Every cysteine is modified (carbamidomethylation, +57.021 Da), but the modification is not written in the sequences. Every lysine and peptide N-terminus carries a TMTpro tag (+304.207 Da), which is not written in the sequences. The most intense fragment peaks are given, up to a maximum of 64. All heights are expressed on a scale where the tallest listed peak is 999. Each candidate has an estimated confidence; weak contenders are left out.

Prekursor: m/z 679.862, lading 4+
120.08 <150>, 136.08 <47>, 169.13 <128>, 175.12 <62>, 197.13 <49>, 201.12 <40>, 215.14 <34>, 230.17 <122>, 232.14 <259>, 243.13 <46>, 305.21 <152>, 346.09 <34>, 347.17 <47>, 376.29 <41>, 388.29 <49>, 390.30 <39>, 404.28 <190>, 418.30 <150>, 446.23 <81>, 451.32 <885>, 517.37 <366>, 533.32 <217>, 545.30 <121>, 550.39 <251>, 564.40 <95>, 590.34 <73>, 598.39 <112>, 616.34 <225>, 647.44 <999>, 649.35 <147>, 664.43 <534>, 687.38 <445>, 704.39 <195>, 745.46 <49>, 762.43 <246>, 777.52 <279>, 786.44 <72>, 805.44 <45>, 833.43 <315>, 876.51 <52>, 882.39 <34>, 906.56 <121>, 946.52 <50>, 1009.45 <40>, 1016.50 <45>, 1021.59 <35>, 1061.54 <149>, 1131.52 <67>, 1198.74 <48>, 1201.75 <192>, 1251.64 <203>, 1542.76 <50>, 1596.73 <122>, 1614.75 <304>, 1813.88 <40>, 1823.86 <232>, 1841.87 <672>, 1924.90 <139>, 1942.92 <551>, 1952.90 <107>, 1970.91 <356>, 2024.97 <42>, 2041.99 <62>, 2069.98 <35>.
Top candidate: LDGNELDLSLSDLNEVPVK and a calcium ion in place of two protons (+37.947 Da), position not fixed by the fragments
Chance of being right: 0.90
Species: Mus musculus
Neutral mass: 2715.419 Da
Identified fragments: {"y3": 647.44, "y1": 451.32, "b14": 1841.87, "a15": 1942.92, "b15": 1970.91, "b5": 833.43, "b12": 1614.75, "y2": 550.39, "b14-H2O": 1823.86, "b2": 533.32, "b4": 704.39, "cleaved tag": 305.21, "b1": 418.30, "b7": 1061.54, "internal VP-CO": 169.13, "b12-H2O": 1596.73, "b15-H2O": 1952.90, "b3": 590.34, "a16": 2041.99, "b6": 946.52, "internal VP": 197.13, "internal EL": 243.13, "a5": 805.44, "internal LS": 201.12, "a14": 1813.88, "a1": 390.30, "b16": 2069.98, "internal EL-CO": 215.14}

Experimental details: Source organism: Mus musculus. Sample details: material: chondrocytes; extract: total protein (unenriched); fraction: 10. Digested with trypsin. Recorded on Orbitrap Fusion Lumos.